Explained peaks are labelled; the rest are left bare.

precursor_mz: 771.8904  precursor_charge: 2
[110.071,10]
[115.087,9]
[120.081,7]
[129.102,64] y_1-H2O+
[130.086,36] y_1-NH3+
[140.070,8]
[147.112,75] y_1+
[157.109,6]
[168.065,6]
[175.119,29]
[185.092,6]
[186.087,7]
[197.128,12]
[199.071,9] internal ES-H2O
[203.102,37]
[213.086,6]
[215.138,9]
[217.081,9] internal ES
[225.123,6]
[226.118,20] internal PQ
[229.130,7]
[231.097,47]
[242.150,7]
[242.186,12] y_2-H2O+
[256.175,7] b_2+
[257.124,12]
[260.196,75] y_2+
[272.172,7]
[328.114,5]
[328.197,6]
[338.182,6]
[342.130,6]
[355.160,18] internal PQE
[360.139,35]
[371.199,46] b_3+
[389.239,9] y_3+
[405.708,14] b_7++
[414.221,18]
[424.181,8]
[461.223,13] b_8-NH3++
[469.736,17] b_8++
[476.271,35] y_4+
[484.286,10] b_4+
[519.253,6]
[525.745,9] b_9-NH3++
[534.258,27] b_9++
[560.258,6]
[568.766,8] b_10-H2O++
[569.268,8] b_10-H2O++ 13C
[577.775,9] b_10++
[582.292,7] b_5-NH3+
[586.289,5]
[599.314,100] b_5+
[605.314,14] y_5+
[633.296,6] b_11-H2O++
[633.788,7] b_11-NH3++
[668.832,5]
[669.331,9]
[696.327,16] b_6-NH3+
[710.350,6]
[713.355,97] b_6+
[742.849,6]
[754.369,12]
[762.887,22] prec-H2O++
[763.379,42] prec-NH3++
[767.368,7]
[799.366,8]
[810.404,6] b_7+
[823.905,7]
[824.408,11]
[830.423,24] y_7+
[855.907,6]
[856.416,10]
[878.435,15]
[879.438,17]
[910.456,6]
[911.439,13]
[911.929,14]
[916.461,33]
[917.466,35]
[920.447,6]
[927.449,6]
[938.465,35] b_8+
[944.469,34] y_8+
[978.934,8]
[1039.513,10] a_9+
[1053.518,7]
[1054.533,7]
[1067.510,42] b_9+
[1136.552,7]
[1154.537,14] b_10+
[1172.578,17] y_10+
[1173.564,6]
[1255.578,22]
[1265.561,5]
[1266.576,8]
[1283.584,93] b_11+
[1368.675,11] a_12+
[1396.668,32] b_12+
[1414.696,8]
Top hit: RVDLDNPQESELK
Match confidence: 99%
Chemical formula: C64H107N19O25
Calculated mass: 1541.7686 Da
Source protein: Thiazole synthase (thiG, Q2RHX4)
Position in protein: 47-59
Protein's organism: Moorella thermoacetica
Precursor neutral mass: 1541.766 Da
Residues whose order the peaks leave open: R1-V2

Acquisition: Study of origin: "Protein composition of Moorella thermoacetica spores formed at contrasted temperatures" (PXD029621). The biological source of the sample is Moorella thermoacetica ATCC 39073. Experimental condition: strain: ATCC 39073; material: spores; treatment: sporulation at 55 °C; medium: meat liver agar; extract: total spore protein extract. The digest was prepared with trypsin. MS instrument: Exactive Plus | fragmentation: HCD.